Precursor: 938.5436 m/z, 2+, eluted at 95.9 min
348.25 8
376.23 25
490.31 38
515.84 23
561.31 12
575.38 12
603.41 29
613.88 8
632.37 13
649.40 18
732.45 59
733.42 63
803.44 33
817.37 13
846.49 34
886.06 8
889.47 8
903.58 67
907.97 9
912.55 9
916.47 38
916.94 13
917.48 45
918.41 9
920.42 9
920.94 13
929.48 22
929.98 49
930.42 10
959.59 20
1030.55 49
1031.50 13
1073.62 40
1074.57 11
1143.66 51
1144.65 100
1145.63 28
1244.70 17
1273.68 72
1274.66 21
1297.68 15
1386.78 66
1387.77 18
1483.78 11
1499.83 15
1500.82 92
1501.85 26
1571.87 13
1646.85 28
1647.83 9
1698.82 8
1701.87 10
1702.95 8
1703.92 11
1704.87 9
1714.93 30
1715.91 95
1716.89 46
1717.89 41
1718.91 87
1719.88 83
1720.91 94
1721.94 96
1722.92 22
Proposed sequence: (+304.21)-ANLEANLITAALTTR, 0.99
Precursor mass error: -1.3 ppm | Share of listed intensity explained: 55% | Bond coverage: 12 of 14 | Protein: 3-oxoacyl-[acyl-carrier protein] reductase (KY5_0201, A0A291Q0H6) | Residues: 102-116 | Taxon: Streptomyces formicae
Assignments: 561.31 (y5); 632.37 (y6 +A); 733.42 (y7 +T); 846.49 (y8 +I); 959.59 (y9 +L); 1073.62 (y10 +N); 1144.65 (y11 +A); 1273.68 (y12 +E); 1386.78 (y13 +L); 1500.82 (y14 +N); 376.23 (b1 +(+304.21)-A); 603.41 (b3 +NL); 732.45 (b4 +E); 803.44 (b5 +A); 917.48 (b6 +N); 1030.55 (b7 +L); 1143.66 (b8 +I); 1244.70 (b9 +T); 1499.83 (b12 +AAL); 1701.87 (b14 +TT); 1483.78 (y14-NH3); 613.88 (b9-H2O^2); 1297.68 (b10-H2O); 348.25 (a1); 575.38 (a3); 889.47 (a6); 490.31 (y4 or b2); 929.98 (p-H2O^2); 918.41 (b6 iso1); 1031.50 (b7 iso1); 1074.57 (y10 iso1); 1145.63 (y11 iso1); 1274.66 (y12 iso1); 1387.77 (y13 iso1); 1501.85 (y14 iso1); 1702.95 (b14 iso1)

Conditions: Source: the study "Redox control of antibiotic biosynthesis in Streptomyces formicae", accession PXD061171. The analysed material came from Streptomyces formicae. Proteins were cut into peptides with trypsin. The instrument was Orbitrap Eclipse, and the fragmentation method was CID. Low-resolution MS/MS; allow 0.5 m/z on fragment masses.